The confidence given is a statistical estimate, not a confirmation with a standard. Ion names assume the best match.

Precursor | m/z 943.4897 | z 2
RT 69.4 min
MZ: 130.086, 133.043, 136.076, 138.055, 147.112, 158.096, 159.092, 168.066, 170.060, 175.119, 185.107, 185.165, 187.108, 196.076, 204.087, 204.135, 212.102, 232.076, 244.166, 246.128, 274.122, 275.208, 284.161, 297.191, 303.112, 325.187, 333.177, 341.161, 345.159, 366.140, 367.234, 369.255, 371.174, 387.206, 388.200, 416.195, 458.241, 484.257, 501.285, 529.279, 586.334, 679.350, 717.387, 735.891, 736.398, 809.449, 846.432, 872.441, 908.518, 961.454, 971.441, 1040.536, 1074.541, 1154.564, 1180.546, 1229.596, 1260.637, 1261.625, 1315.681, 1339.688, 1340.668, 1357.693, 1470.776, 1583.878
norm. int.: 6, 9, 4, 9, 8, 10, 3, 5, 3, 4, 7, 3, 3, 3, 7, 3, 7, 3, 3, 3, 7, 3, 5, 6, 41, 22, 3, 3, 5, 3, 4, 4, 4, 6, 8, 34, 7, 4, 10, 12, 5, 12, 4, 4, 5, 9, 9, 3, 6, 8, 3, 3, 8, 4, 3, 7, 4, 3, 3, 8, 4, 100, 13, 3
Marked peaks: y11 = 1357.693, b3 = 303.112, b4 = 416.195, y12 = 1470.776, b5 = 529.279, y11²⁺ = 679.350, a5 = 501.285, immonium C(cam) = 133.043, y7 = 846.432, y8 = 961.454, a4 = 388.200, y9 = 1074.541, y1 = 147.112, y11-H2O = 1339.688, C(cam)L internal = 274.122, AC(cam)LL internal = 458.241, C(cam)LL internal = 387.206, y1-NH3 = 130.086, PK(cm) internal = 284.161, AC(cam)L internal = 345.159, y12²⁺ M+1 = 736.398, y10 = 1260.637, y6 = 717.387, C(cam)LLP internal = 484.257, y11-NH3 = 1340.668, y12²⁺ = 735.891, C(cam)L-CO internal = 246.128, y2 = 204.135, b9 = 1040.536, y3 = 333.177, y14²⁺ = 872.441, y2-NH3 = 187.108, AC(cam) internal = 232.076
Proposed peptide: AAC(cam)LLPK(cm)LDELRDEGK (75%)

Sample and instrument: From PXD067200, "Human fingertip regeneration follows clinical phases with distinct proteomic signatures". In terms of species, the sample is from Homo sapiens. Sample details: material: wound fluid; clinical group: fingertip amputation wound; treatment: silicone finger cap. Enzyme used for proteolysis: trypsin. Mass spectrometer: Q Exactive HF.